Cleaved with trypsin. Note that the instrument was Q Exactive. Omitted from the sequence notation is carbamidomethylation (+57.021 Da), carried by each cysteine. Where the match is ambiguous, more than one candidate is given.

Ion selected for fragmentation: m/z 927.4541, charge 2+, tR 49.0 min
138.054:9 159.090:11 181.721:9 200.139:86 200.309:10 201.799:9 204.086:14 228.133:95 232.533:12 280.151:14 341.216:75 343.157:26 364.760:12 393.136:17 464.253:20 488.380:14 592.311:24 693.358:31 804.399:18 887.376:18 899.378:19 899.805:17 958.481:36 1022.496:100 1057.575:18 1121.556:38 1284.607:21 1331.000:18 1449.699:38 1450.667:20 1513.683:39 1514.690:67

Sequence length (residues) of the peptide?
Its length is 16 residues.

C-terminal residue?
K (lysine).

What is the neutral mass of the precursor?
Using (m/z − 1.00728) × 2, the mass is 1852.894 Da.

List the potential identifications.
NLINDYVSNQTQGM[Oxidation]IK (99%)

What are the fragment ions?
| m/z | ion |
|---|---|
| 200.139 | a2 |
| 228.133 | b2 |
| 341.216 | b3 |
| 343.157 | internal IND |
| 393.136 | internal NDY |
| 464.253 | y4 |
| 592.311 | y5 |
| 693.358 | y6 |
| 804.399 | y7-17 |
| 1022.496 | y9 |
| 1121.556 | y10 |
| 1284.607 | y11 |
| 1449.699 | y13-64 |
| 1513.683 | y13 |
| 1514.690 | y13 M+1 |

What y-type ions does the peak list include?
y4, y5, y6, y9, y10, y11 and y13.